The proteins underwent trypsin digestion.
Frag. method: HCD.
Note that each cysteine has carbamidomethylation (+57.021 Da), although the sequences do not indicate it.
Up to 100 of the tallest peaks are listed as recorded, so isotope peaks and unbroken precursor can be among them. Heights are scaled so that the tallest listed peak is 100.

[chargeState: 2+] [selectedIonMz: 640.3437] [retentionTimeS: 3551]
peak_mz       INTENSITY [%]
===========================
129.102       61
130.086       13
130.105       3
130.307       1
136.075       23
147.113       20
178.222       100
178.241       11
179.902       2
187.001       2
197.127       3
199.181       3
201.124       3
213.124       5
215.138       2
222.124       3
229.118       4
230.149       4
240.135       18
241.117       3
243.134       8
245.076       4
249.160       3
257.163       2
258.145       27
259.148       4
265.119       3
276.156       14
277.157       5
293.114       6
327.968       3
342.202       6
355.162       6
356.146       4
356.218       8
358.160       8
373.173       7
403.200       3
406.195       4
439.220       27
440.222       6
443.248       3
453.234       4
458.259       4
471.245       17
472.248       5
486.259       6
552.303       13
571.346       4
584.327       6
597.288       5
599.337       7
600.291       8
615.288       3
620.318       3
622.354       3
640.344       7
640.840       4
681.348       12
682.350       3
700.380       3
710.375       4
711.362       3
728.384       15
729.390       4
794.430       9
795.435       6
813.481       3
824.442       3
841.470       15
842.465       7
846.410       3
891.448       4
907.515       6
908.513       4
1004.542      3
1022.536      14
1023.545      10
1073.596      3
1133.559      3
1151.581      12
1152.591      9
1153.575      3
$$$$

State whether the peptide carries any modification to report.
No.

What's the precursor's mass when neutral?
1278.673 Da, calculated as (m/z − 1.00728) × 2.

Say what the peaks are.
y1-H2O at 129.102; y1-NH3 at 130.086; y1-H2O iso1 at 130.105; Y immonium at 136.075; y1 at 147.113; int. DL-CO at 201.124; int. IE-CO at 215.138; int. DL at 229.118; a2 at 230.149; b2-H2O at 240.135; b2-NH3 at 241.117; int. IE at 243.134; int. ED at 245.076; int. IY-CO at 249.160; b2 at 258.145; b2 iso1 at 259.148; int. YE-CO at 265.119; y2 at 276.156; int. IY at 277.157; int. YE at 293.114; int. DLI at 342.202; b3-H2O at 355.162; b3-NH3 at 356.146; int. LIE at 356.218; int. EDL at 358.160; b3 at 373.173; int. EIY at 406.195; y3 at 439.220; y3 iso1 at 440.222; a4 at 458.259; int. EDLI at 471.245; int. EDLI iso1 at 472.248; b4 at 486.259; y4 at 552.303; a5 at 571.346; b5 at 599.337; parent^2 at 640.344; y5 at 681.348; y5 iso1 at 682.350; b6-H2O at 710.375; b6-NH3 at 711.362; b6 at 728.384; b6 iso1 at 729.390; y6 at 794.430; y6 iso1 at 795.435; b7-NH3 at 824.442; b7 at 841.470; y7 at 907.515; y7 iso1 at 908.513; b8 at 1004.542; y8 at 1022.536; y8 iso1 at 1023.545; b9 at 1133.559; y9 at 1151.581; y9 iso1 at 1152.591

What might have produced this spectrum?
KEDLIEIYEK - 99%

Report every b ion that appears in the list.
b2, b3, b4, b5, b6, b7, b8 and b9.

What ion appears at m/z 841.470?
Identity of m/z 841.470: b7 - the first 7 residues (KEDLIEI), charge 1+.

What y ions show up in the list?
y1, y2, y3, y4, y5, y6, y7, y8 and y9.

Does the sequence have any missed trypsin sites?
missed=1; after K1.